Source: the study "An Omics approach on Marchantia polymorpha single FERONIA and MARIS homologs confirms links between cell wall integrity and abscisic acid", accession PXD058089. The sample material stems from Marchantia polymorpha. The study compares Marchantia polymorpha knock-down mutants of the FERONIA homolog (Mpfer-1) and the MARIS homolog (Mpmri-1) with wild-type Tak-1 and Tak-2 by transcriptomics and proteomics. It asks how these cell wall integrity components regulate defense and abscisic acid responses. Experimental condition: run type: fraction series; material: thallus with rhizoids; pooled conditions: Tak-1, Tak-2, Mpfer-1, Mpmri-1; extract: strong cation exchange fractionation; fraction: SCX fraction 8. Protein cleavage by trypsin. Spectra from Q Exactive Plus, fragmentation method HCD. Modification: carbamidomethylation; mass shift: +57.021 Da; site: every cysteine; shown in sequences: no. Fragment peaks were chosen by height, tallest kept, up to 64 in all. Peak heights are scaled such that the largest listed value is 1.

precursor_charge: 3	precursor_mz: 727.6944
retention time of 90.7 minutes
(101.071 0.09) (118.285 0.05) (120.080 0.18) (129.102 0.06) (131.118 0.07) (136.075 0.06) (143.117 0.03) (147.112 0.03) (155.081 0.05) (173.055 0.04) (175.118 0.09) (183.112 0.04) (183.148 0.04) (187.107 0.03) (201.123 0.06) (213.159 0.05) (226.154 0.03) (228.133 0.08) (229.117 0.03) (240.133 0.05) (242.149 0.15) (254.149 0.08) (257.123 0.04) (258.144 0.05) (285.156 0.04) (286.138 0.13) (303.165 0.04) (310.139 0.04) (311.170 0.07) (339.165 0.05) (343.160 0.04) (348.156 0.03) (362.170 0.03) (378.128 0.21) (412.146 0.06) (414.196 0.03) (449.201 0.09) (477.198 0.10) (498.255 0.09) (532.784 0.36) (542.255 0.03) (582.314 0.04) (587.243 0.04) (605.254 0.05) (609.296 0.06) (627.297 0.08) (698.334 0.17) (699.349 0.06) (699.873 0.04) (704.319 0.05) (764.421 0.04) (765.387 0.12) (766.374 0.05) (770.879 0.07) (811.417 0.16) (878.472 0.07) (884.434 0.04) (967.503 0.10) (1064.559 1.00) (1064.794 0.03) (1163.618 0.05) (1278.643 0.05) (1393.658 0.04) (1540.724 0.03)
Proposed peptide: GDLQGAVFDDVPGVLAEWHR (0.99)
Modifications: none
Molecular formula: C98H145N27O30
Share of listed intensity explained: 70%
Bond coverage: 14 of 19
Observed mass: 2180.061 Da
Order taken from the database: G1-D2, G5-A6, F8-D9, G13-V14, W18-H19
Peak identities:
* 101.07 = immonium Q
* 120.08 = immonium F
* 155.08 = int PG
* 173.06 = b2+
* 175.12 = y1+
* 201.12 = int DL-CO
* 213.16 = int VL
* 228.13 = int GAV
* 229.12 = int DL
* 242.15 = int LQ
* 254.15 = int VPG
* 257.12 = int QGA
* 258.14 = a3+
* 286.14 = b3+
* 362.17 = int VFD
* 378.13 = int FDD
* 414.20 = b4+
* 477.20 = int VFDD
* 498.26 = y3+
* 532.78 = y9++
* 542.26 = b6+
* 582.31 = y10++
* 627.30 = y4+
* 698.33 = y5+
* 770.88 = y13++
* 811.42 = y6+
* 884.43 = y16++
* 967.50 = y8+
* 1064.56 = y9+
* 1163.62 = y10+
* 1278.64 = y11+